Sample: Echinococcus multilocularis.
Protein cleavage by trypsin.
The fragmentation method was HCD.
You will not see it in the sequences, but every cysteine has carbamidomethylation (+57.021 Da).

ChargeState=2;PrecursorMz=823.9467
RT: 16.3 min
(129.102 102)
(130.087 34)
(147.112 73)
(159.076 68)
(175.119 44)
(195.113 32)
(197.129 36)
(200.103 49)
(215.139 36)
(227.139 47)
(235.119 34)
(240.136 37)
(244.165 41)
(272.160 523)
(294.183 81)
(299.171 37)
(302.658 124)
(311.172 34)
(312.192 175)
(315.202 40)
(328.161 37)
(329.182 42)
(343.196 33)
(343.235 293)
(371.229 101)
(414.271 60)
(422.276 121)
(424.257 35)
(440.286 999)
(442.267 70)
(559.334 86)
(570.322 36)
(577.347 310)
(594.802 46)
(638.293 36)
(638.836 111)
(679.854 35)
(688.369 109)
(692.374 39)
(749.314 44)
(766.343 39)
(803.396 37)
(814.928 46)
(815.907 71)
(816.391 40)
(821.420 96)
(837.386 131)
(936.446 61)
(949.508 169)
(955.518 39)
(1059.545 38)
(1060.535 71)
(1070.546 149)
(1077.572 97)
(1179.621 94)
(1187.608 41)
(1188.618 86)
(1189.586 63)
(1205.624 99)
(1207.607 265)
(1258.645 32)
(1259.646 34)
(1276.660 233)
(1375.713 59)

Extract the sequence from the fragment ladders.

The precursor is at m/z 823.9467, its charge is 2+, and its neutral mass is 1645.879 Da.

y-ion ladder, read starting at the C-terminus, from H2O plus a proton (19.018):
y1 147.112: +128.094 = K
y3 343.235: +196.123 = possibly P + V
y4 440.286: +97.051 = P
y5 577.347: +137.061 = H
y6 692.374: +115.027 = D
y7 821.420: +129.046 = E
y8 949.508: +128.088 = K
y9 1077.572: +128.064 = Q
y10 1205.624: +128.052 = Q
y11 1276.660: +71.036 = A
MH+ minus the last y ion: 370.23 = an unresolved gap

b ladder from the N-terminus, baseline proton = 1.007:
b2 159.076: +158.069 = possibly A + S, or G + T
b3 272.160: +113.084 = L/I
b4 371.229: +99.069 = V
b5 442.267: +71.038 = A
b6 570.322: +128.055 = Q
b? 955.518: +385.196 = an unresolved gap
b? 1070.546: +115.028 = D
b? 1207.607: +137.061 = H

Result: [158.069 Da]LVAQQKEDHP[196.123 Da]K, incomplete where a mass is shown. L stands for leucine or isoleucine, which have the same mass.

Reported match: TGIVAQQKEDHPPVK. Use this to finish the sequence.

The gap of 158.069 is TG, calculated 158.069.
The gap of 196.123 is PV, calculated 196.121.
The peptide's calculated mass is 1645.879 Da.

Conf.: almost certain
Ions assigned:
ion	m/z
y1-H2O+	129.102
y1-NH3+	130.087
y1+	147.112
b2+	159.076
internal PP	195.113
internal PV	197.129
internal AQ	200.103
internal HP	235.119
a3+	244.165
b3+	272.160
internal PPV	294.183
internal VAQ	299.171
internal AQQ	328.161
y3+	343.235
b4+	371.229
a5+	414.271
y4-H2O+	422.276
b5-H2O+	424.257
y4+	440.286
b5+	442.267
b6+	570.322
y5+	577.347
y10-NH3++	594.802
y11++	638.836
y12-NH3++	679.854
y12++	688.369
y6+	692.374
y7-H2O+	803.396
y7+	821.420
y8+	949.508
b9+	955.518
y9-H2O+	1059.545
y9-NH3+	1060.535
b10+	1070.546
y9+	1077.572
y10-H2O+	1187.608
b11-H2O+	1189.586
y10+	1205.624
b11+	1207.607
y11-H2O+	1258.645
y11-NH3+	1259.646
y11+	1276.660